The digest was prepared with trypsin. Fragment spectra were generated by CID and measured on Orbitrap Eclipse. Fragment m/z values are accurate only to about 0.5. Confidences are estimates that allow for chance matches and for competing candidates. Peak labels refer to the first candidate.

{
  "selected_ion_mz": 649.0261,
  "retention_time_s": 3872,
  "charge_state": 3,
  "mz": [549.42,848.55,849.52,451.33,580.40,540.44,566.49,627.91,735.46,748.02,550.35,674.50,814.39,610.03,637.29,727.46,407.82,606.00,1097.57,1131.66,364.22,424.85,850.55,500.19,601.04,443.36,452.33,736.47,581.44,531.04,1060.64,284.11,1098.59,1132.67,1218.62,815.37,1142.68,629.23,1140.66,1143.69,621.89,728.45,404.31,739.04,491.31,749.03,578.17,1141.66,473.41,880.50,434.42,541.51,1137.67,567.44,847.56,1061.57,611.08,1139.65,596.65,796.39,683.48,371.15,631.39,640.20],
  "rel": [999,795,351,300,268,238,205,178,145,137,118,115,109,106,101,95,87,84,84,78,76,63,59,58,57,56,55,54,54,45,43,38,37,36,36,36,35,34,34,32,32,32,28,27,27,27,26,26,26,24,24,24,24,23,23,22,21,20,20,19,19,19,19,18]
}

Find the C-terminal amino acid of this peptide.
K = lysine.

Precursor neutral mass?
Mass (neutral) 1944.056 Da, computed as (m/z − 1.00728) × 3.

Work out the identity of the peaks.
- 451.33: y1 +K(tmtpro)
- 580.40: y2 +E
- 727.46: y3 +M(ox)
- 364.22: y3++
- 814.39: y4 +S
- 407.82: y4++
- 443.36: y5++ +A
- 1097.57: y7 +PD
- 549.42: y7++
- 606.00: y8++ +L
- 404.31: b1 +(tmtpro)-V
- 491.31: b2 +S
- 735.46: b4 +PF
- 848.55: b5 +L
- 1060.64: b7 +PD
- 1131.66: b8 +A
- 566.49: b8++
- 1218.62: b9 +S
- 610.03: b9++
- 748.02: b11++ +M(ox)E
- 540.44: y7-H2O++
- 674.50: b10-H2O++
- 739.04: b11-H2O++
- 452.33: y1 isotope
- 581.44: y2 isotope
- 728.45: y3 isotope
- 736.47: b4 isotope
- 815.37: y4 isotope
- 849.52: b5 isotope
- 1061.57: b7 isotope
- 1098.59: y7 isotope
- 1132.67: b8 isotope

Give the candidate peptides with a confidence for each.
(tmtpro)-VSPFLPDASM(ox)EK(tmtpro) - almost certain

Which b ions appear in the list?
b1, b2, b4, b5, b7, b8, b9 and b11.

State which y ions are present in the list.
y1, y2, y3, y4, y5, y7 and y8.